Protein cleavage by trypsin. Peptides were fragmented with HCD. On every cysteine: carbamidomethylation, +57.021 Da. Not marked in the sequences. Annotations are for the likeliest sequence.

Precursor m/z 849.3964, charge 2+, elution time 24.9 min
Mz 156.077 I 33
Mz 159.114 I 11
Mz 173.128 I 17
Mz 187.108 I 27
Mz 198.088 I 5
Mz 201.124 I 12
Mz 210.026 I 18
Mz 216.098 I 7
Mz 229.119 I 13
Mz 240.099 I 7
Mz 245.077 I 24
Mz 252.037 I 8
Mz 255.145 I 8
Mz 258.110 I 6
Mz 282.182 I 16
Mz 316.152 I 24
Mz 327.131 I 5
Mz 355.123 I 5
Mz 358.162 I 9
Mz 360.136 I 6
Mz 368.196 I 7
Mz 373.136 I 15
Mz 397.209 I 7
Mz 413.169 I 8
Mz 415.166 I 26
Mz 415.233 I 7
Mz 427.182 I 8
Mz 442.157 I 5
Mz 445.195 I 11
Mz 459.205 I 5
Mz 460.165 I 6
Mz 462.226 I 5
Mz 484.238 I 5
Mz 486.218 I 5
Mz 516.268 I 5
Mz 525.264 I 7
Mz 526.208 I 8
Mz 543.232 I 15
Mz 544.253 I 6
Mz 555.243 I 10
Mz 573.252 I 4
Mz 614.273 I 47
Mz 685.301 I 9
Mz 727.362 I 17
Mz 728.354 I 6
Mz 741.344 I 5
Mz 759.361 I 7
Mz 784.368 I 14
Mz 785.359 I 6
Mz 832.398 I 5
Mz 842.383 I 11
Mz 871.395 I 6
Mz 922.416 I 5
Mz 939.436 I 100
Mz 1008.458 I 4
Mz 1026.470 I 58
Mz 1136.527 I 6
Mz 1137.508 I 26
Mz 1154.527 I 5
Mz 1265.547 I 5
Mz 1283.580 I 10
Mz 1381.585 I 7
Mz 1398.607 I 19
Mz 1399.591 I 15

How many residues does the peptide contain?
Peptide length = 15 residues.

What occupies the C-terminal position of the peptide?
H, histidine.

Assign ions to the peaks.
  156.077 y1
  159.114 a2
  173.128 internal SI-CO
  187.108 b2
  198.088 internal QS-H2O
  201.124 internal SI
  216.098 internal QS
  229.119 internal ID
  240.099 internal EQ-H2O
  245.077 internal DE
  255.145 y2
  258.110 internal EQ
  282.182 b3-H2O
  316.152 internal SID
  355.123 internal DEQ-H2O
  358.162 internal IDE
  360.136 internal AQC
  373.136 internal DEQ
  397.209 b4-H2O
  445.195 internal SIDE
  459.205 internal AQCV
  486.218 internal IDEQ
  525.264 internal PDIAQ
  526.208 y4-NH3
  543.232 y4
  614.273 y5
  685.301 internal PDIAQC
  727.362 y6
  741.344 b7-H2O
  759.361 b7
  842.383 y7
  922.416 y8-NH3
  939.436 y8
  1008.458 y9-H2O
  1026.470 y9
  1136.527 y10-H2O
  1137.508 y10-NH3
  1154.527 y10
  1265.547 y11-H2O
  1283.580 y11
  1381.585 y12-NH3
  1398.607 y12

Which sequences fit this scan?
VSIDEQSPDIAQCVH
Estimated confidence: 99%
Other candidates: none

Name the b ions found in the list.
b2 and b7.